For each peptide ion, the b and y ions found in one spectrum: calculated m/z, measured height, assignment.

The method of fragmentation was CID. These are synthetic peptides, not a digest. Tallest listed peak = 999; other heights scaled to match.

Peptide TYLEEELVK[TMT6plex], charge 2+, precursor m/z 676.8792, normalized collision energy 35
265.12 40 b(2)
359.24 20 y(4)²⁺
376.28 999 y(1)
378.20 40 b(3)
475.34 699 y(2)
507.24 50 b(4)
544.82 100 y(7)²⁺
588.43 250 y(3)
636.29 100 b(5)
717.47 150 y(4)
765.33 100 b(6)
846.51 160 y(5)
878.41 320 b(7)
975.56 80 y(6)
977.48 470 b(8)
1088.64 40 y(7)

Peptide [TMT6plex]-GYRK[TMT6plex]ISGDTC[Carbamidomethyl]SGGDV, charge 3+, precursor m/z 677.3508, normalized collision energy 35
538.85 67 b(5)²⁺
606.36 333 b(3)
668.39 999 b(8)²⁺
695.27 133 y(7)
718.92 67 b(9)²⁺
790.90 133 y(13)²⁺
798.93 67 b(10)²⁺
842.45 133 b(11)²⁺
870.96 266 b(12)²⁺
899.47 400 b(13)²⁺
956.98 599 b(14)²⁺

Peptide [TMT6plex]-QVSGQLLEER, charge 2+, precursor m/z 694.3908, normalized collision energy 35
304.16 559 y(2)
330.19 170 y(5)²⁺
358.23 440 b(1)
433.20 60 y(3)
457.30 280 b(2)
466.25 70 y(8)²⁺
515.78 10 y(9)²⁺
544.33 200 b(3)
546.29 70 y(4)
601.35 70 b(4)
659.37 70 y(5)
729.41 370 b(5)
787.43 30 y(6)
842.49 390 b(6)
844.45 200 y(7)
931.48 659 y(8)
955.58 450 b(7)
1030.55 639 y(9)
1084.62 999 b(8)
1213.66 400 b(9)

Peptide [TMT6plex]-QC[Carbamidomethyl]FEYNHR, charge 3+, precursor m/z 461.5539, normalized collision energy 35
156.59 20 y(2)²⁺
175.12 260 y(1)
213.61 20 y(3)²⁺
295.15 250 y(4)²⁺
312.18 160 y(2)
358.23 150 b(1)
359.67 70 y(5)²⁺
426.22 559 y(3)
433.20 130 y(6)²⁺
513.22 40 y(7)²⁺
518.26 839 b(2)
589.28 999 y(4)
604.77 350 b(7)²⁺
665.33 340 b(3)
718.33 370 y(5)
794.37 360 b(4)
865.40 30 y(6)
957.43 30 b(5)
1071.48 20 b(6)

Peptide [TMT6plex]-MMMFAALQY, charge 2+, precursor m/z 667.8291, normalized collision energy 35
310.14 200 y(2)
423.22 100 y(3)
492.25 12 b(2)
494.26 50 y(4)
565.30 37 y(5)
623.29 50 b(3)
712.37 25 y(6)
770.36 100 b(4)
841.40 212 b(5)
843.41 50 y(7)
912.43 999 b(6)
1025.52 500 b(7)
1153.58 12 b(8)

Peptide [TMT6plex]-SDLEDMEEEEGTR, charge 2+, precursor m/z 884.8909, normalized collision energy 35
317.20 60 b(1)
333.19 150 y(3)
360.66 20 y(6)²⁺
432.23 460 b(2)
462.23 150 y(4)
545.31 90 b(3)
591.27 210 y(5)
674.36 240 b(4)
720.32 210 y(6)
789.38 999 b(5)
849.36 70 y(7)
920.42 130 b(6)
980.40 899 y(8)
1049.47 310 b(7)
1095.43 210 y(9)
1178.51 230 b(8)
1224.47 100 y(10)
1307.55 220 b(9)
1337.55 360 y(11)
1436.59 190 b(10)
1452.58 70 y(12)
1493.62 20 b(11)
1594.66 50 b(12)

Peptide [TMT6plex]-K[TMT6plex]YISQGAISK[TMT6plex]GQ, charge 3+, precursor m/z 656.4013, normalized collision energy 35
294.22 106 b(1)²⁺
324.70 24 y(4)²⁺
375.75 364 b(2)²⁺
381.24 47 y(5)²⁺
416.76 35 y(6)²⁺
432.29 376 b(3)²⁺
445.27 71 y(7)²⁺
475.81 259 b(4)²⁺
509.30 12 y(8)²⁺
539.84 529 b(5)²⁺
552.81 12 y(9)²⁺
561.36 188 y(3)
568.35 588 b(6)²⁺
587.43 106 b(1)
603.87 999 b(7)²⁺
609.36 59 y(10)²⁺
648.39 646 y(4)
660.41 141 b(8)²⁺
690.89 24 y(11)²⁺
703.92 270 b(9)²⁺
750.49 82 b(2)
761.47 388 y(5)
832.51 188 y(6)
863.58 94 b(3)
882.55 35 b(10)²⁺
889.53 400 y(7)
911.06 47 b(11)²⁺
950.61 82 b(4)
1017.59 59 y(8)
1078.67 47 b(5)
1104.62 212 y(9)
1135.69 24 b(6)
1206.72 71 b(7)
1217.71 35 y(10)
1319.81 47 b(8)
1380.77 24 y(11)